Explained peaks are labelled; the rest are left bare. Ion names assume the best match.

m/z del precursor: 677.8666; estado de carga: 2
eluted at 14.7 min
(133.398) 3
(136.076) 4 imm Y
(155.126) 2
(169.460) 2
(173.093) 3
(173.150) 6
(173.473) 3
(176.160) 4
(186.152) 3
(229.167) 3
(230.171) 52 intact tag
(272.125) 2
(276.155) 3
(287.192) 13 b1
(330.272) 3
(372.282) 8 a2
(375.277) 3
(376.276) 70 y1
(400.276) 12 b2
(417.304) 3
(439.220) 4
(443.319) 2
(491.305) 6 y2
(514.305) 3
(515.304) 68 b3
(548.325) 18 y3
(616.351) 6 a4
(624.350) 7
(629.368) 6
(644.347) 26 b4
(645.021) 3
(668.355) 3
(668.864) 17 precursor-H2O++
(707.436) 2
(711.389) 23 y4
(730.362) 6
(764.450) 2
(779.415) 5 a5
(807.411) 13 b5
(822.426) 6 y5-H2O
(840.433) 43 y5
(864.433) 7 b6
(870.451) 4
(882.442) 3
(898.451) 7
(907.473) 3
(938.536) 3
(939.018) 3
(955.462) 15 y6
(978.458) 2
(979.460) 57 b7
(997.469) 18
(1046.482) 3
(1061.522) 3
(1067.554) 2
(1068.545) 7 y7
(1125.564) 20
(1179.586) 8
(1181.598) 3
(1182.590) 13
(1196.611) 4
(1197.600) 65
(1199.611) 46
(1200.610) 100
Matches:
1. [TMT6plex]-GLDEYGDK[TMT6plex], probability 99%
PTMs: a TMT 6/10/11-plex tag on the N-terminus and a TMT 6/10/11-plex tag on K8 | Measured neutral mass: 1353.719 Da | Residues the ladder does not order: none

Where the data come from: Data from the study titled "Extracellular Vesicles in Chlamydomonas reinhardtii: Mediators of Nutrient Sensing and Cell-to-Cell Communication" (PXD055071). Species: Chlamydomonas reinhardtii. Conditions of this sample: material: extracellular vesicles from culture medium. The digest was prepared with trypsin. Precursors were fragmented using HCD; instrument: Orbitrap Fusion.